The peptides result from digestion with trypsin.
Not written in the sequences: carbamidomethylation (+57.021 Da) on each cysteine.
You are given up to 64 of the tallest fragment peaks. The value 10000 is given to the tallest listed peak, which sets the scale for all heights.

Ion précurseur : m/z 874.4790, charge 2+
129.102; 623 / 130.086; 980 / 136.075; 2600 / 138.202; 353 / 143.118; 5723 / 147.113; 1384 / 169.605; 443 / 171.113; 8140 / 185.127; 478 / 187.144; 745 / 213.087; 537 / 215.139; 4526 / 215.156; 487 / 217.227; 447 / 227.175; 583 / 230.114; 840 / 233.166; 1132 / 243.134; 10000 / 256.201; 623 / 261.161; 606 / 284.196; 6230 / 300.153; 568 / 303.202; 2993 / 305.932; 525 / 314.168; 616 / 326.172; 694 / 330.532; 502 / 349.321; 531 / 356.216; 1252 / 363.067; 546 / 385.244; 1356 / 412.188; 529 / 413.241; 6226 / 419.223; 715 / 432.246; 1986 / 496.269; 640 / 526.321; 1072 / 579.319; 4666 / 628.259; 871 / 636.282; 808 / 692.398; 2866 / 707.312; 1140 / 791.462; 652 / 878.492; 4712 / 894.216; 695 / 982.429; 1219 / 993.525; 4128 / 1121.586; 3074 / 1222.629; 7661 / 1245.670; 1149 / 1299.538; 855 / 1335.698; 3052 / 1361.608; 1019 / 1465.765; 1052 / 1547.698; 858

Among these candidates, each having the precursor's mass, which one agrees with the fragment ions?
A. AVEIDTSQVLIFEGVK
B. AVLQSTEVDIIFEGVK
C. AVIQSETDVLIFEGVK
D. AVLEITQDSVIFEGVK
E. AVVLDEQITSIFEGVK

Choice D (AVLEITQDSVIFEGVK).

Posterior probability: 99%
Fragment matches:
129.102: y1-H2O
130.086: y1-NH3
143.118: a2
147.113: y1
171.113: b2
187.144: int(IT-CO)
215.139: int(IT)
230.114: int(TQ)
233.166: int(IF-CO)
243.134: int(LE)
256.201: a3
261.161: int(IF)
284.196: b3
303.202: y3
356.216: int(LEI)
385.244: a4
413.241: b4
432.246: y4
526.321: b5
579.319: y5
692.398: y6
791.462: y7
878.492: y8
993.525: y9
1121.586: y10
1222.629: y11
1335.698: y12